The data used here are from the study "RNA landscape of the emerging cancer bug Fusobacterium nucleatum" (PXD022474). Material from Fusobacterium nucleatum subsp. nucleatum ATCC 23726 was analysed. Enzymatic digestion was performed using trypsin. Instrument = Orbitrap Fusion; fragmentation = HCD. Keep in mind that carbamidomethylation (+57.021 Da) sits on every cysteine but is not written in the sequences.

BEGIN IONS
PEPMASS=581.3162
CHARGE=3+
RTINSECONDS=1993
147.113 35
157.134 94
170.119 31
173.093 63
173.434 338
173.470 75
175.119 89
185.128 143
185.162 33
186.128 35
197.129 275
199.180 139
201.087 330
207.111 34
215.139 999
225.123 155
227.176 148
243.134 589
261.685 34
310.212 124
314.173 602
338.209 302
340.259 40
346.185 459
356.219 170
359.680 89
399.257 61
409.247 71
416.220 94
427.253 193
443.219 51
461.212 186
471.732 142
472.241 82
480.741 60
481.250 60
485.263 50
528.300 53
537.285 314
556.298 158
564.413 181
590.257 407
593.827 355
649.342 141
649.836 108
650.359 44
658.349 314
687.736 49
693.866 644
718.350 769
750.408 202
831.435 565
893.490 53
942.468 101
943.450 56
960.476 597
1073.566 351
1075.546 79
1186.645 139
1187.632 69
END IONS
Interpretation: ELIAELLEIKEDGNR (near certain, 99%)
Mods: none
Formula: C75H128N20O27
Precursor error: +0.6 ppm
Explained intensity: 85%
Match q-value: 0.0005
Source protein: S-adenosylmethionine:tRNA ribosyltransferase-isomerase (queA, Q8R620)
Position in protein: 124-138
Observed mass: 1740.927 Da
Order taken from the database: E1-L2, G13-N14
Annotation:
a(2): 215.139
y(6): 718.350
y(12)++: 693.866
int(IAE): 314.173
y(8): 960.476
b(2): 243.134
y(7): 831.435
y(3): 346.185
y(5): 590.257
y(10)++: 593.827
y(9): 1073.566
int(AE): 201.087
y(9)++: 537.285
y(11)++: 658.349
b(3)-H2O: 338.209
y(13)++: 750.408
b(4): 427.253
y(4): 461.212
b(3): 356.219
b(5): 556.298
b(2)-H2O: 225.123
int(LI): 227.176
int(IA): 185.128
y(8)-H2O++: 471.732
y(11)-H2O++: 649.342
y(10): 1186.645
int(LI-CO): 199.180
y(11)-NH3++: 649.836
y(8)-H2O: 942.468
int(IA-CO): 157.134
y(7)++: 416.220
y(1): 175.119
y(6)++: 359.680
b(4)-H2O: 409.247
int(AE-CO): 173.093
y(8)++: 480.741
y(8)-NH3: 943.450
a(5): 528.300
int(ELLE): 485.263